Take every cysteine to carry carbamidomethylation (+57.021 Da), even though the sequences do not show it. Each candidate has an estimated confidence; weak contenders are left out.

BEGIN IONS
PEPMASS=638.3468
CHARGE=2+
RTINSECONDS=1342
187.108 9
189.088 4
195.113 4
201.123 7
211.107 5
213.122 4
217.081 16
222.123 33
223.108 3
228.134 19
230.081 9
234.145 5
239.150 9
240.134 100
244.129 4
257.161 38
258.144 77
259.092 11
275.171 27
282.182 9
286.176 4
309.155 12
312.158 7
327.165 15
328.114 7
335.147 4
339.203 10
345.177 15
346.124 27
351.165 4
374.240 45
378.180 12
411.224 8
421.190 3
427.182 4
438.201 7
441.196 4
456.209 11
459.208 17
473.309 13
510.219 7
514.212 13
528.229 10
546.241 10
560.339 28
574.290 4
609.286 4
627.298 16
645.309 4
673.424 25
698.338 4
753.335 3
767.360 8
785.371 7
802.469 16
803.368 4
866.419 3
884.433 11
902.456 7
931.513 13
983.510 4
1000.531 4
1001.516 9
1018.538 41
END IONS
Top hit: EKSEELSVVQK
Match probability: 99%
Calculated monoisotopic mass: 1274.6718 Da; Mass error: +5.7 ppm; Intensity explained: 72%; Backbone bonds with an ion: 8 of 10; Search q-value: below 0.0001; Protein's organism: Leishmania mexicana
Peak identities:
275.171  y2
374.240  y3
473.309  y4
560.339  y5
673.424  y6
802.469  y7
931.513  y8
1018.538  y9
258.144  b2
345.177  b3
902.456  b8
1001.516  b9
257.161  y2-18
1000.531  y9-18
240.134  b2-18
327.165  b3-18
456.209  b4-18
698.338  b6-18
785.371  b7-18
884.433  b8-18
983.510  b9-18
187.108  int(SV)
189.088  int(SE-28)
201.123  int(LS)
217.081  int(SE)
228.134  int(VQ)
259.092  int(EE)
286.176  int(SVV)
328.114  int(SEE-18)
346.124  int(SEE)
459.208  int(SEEL)

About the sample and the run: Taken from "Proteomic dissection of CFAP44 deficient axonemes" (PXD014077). Organism of origin: Leishmania mexicana MHOM/GT/2001/U1103. Recorded for this sample: strain: MHOM/GT/2001/U1103 Cas9 T7; material: flagellar skeletons (axonemes) of promastigotes; genotype: parental (Cas9 T7); extract: detergent- and salt-insoluble flagellar skeleton fraction. Protein cleavage by trypsin. Instrument: Q Exactive (fragmentation by HCD).